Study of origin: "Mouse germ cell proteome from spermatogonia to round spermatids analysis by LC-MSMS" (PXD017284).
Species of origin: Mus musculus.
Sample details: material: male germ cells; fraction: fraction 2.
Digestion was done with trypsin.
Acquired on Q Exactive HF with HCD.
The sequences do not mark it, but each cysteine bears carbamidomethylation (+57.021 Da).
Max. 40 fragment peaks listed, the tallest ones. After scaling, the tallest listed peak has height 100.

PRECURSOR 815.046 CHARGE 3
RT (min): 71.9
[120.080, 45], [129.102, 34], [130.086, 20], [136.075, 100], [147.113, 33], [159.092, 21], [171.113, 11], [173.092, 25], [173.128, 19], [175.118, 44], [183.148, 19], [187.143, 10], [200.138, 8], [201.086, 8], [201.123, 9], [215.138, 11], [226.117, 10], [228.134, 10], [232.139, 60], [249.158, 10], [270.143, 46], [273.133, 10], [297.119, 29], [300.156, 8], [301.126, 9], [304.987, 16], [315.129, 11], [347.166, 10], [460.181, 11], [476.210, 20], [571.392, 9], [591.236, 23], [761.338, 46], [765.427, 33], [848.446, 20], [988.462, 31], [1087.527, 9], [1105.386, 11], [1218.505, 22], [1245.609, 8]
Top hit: EANYYGSLTQAGTVNLGLDEN[Deamidated]GR
Estimated probability: 99%
Alternatives: n/a
Monoisotopic mass: 2442.1299 Da; Protein: Inositol-3-phosphate synthase 1 (Isyna1, Q9JHU9); Location: 95-117; Taxon: Mus musculus; Residues whose order the peaks leave open: E1-A2, Y4-A11, G12-T13, N15-L16, G17-L18
Peaks accounted for:
[120.080, 45] unassigned, [129.102, 34] unassigned, [130.086, 20] unassigned, [136.075, 100] imm(Y), [147.113, 33] unassigned, [159.092, 21] unassigned, [171.113, 11] int. LG, [173.092, 25] a2, [173.128, 19] int. SL-CO, [175.118, 44] y1, [183.148, 19] unassigned, [187.143, 10] int. LT-CO, [200.138, 8] int. NL-CO, [201.086, 8] b2, [201.123, 9] int. SL, [215.138, 11] int. LT, [226.117, 10] unassigned, [228.134, 10] int. NL, [232.139, 60] y2, [249.158, 10] unassigned, [270.143, 46] unassigned, [273.133, 10] unassigned, [297.119, 29] b3-H2O, [300.156, 8] unassigned, [301.126, 9] unassigned, [304.987, 16] unassigned, [315.129, 11] b3, [347.166, 10] y3, [460.181, 11] b4-H2O, [476.210, 20] y4, [571.392, 9] unassigned, [591.236, 23] y5, [761.338, 46] y7, [765.427, 33] unassigned, [848.446, 20] unassigned, [988.462, 31] y9, [1087.527, 9] y10, [1105.386, 11] unassigned, [1218.505, 22] unassigned, [1245.609, 8] y12